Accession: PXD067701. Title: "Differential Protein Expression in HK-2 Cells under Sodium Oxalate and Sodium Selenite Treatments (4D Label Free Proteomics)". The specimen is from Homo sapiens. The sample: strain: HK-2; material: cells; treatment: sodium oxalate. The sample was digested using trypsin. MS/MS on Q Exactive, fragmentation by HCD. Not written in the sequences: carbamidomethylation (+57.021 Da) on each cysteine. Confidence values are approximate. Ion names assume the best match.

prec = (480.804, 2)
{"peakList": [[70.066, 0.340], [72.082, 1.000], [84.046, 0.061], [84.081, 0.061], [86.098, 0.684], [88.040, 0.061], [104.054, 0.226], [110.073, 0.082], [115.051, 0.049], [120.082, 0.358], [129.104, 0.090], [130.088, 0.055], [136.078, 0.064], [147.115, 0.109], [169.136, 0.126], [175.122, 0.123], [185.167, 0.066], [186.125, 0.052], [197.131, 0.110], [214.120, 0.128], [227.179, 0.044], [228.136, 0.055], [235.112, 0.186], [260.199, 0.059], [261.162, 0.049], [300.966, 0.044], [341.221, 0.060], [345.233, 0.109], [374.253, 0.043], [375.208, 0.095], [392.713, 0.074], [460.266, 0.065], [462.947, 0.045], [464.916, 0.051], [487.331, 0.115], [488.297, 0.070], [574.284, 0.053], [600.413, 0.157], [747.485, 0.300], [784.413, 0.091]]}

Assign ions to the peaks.
* 147.115 = y1
* 260.199 = y2
* 487.331 = y4
* 600.413 = y5
* 747.485 = y6
* 115.051 = b2
* 214.120 = b3
* 129.104 = y1-H2O
* 130.088 = y1-NH3
* 186.125 = a3
* 227.179 = LL internal
* 228.136 = LN internal
* 261.162 = FL internal
* 341.221 = LNL internal
* 375.208 = FLN internal
* 72.082 = imm(V)
* 84.081 = imm(K-NH3)
* 86.098 = imm(L/I)
* 120.082 = imm(F)

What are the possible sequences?
GGVFLNLLK (99%)